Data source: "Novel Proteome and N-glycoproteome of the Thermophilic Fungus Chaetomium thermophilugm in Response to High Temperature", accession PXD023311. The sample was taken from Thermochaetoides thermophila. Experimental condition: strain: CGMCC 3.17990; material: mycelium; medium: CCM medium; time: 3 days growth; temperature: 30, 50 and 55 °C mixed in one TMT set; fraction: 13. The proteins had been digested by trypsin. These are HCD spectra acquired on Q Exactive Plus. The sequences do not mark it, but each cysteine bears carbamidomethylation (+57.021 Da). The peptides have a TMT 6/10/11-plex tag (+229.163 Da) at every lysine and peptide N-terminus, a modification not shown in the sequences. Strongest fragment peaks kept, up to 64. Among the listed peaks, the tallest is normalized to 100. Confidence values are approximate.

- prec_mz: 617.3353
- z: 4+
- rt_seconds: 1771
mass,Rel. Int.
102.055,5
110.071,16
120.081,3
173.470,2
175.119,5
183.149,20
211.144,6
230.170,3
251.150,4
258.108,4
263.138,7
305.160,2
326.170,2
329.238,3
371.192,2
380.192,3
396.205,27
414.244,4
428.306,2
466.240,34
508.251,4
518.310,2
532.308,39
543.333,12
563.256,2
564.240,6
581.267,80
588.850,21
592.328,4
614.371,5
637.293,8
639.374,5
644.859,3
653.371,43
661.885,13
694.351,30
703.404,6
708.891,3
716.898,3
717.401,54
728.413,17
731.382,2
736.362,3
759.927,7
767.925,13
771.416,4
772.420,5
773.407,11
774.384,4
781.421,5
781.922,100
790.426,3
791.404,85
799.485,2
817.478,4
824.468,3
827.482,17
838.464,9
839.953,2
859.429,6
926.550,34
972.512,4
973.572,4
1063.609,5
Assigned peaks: 175.119 is y1; 466.240 is y4; 581.267 is y5; 694.351 is y6; 791.404 is y7; 396.205 is y7(2+); 329.238 is b1; 428.306 is b2; 543.333 is b3; 614.371 is b4; 728.413 is b5; 827.482 is b6; 926.550 is b7; 1063.609 is b8; 532.308 is b8(2+); 588.850 is b9(2+); 653.371 is b10(2+); 717.401 is b11(2+); 781.922 is b12(2+); 838.464 is b13(2+); 305.160 is y2-NH3; 563.256 is y5-H2O; 564.240 is y5-NH3; 774.384 is y7-NH3; 644.859 is b10-NH3(2+); 708.891 is b11-NH3(2+); 799.485 is a6; 183.149 is internal-IP-CO; 211.144 is internal-IP; 251.150 is internal-HL; 258.108 is internal-EQ; 326.170 is internal-PLN[+0.9840]; 371.192 is internal-LEQ; 380.192 is internal-HLE; 508.251 is internal-HLEQ; 102.055 is immonium E; 110.071 is immonium H; 120.081 is immonium F; 230.170 is cleaved tag
Likeliest peptide: VVDANVVHLEQEIPLN[+0.9840]GSFR (confidence 99%)
Chemical formula: C107[13C]4H177N28[15N]O34
Mass error: +0.1 ppm
Bonds covered: 17 of 19
Observed mass: 2465.312 Da
Stretches of unproven order: G17-F19